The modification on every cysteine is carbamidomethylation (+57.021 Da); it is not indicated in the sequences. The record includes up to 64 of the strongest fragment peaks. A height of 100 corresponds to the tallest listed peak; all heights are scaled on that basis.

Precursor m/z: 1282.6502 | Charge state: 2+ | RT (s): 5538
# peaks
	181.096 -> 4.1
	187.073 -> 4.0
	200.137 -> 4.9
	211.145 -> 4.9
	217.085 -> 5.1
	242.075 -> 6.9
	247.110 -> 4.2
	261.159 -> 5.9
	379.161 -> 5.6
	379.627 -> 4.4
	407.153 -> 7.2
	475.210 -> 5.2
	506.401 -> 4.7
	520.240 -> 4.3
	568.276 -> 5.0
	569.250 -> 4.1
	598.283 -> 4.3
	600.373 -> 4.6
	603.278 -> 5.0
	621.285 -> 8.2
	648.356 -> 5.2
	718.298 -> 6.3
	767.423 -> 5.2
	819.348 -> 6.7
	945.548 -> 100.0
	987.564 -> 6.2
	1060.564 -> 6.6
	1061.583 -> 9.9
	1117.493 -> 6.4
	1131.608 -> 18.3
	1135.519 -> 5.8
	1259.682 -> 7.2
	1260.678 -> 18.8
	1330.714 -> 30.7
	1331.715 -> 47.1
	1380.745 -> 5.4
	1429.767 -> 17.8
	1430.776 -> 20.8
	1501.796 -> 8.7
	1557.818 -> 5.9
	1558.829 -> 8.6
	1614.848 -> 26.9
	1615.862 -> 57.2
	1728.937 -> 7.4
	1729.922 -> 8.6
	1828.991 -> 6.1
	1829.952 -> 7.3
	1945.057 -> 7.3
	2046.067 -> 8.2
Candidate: DSGFLTDTLGGAVAQADPFTAQLLR
Confidence: confident, 99%
Calculated monoisotopic mass: 2563.2918 Da | Bond coverage: 13 of 24 | From protein: Glutathione synthetase (gshB, B5Y5J7) | Location: 141-165 | Organism: Phaeodactylum tricornutum
Fragment ions:
242.08,b3-H2O
261.16,int FL
379.16,a4
407.15,b4
520.24,b5
600.37,y5
603.28,b6-H2O
621.29,b6
718.30,b7-H2O
819.35,b8-H2O
945.55,y8
1060.56,y9
1117.49,b12-H2O
1131.61,y10
1135.52,b12
1259.68,y11
1330.71,y12
1331.72,y12 iso1
1429.77,y13
1430.78,y13 iso1
1557.82,y15
1558.83,y15 iso1
1614.85,y16
1828.99,y18

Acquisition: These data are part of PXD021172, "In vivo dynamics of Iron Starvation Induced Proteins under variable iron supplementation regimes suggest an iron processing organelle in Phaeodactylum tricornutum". The sample material stems from Phaeodactylum tricornutum. Recorded for this sample: material: cells. Digested with trypsin. The instrument used was Q Exactive Plus.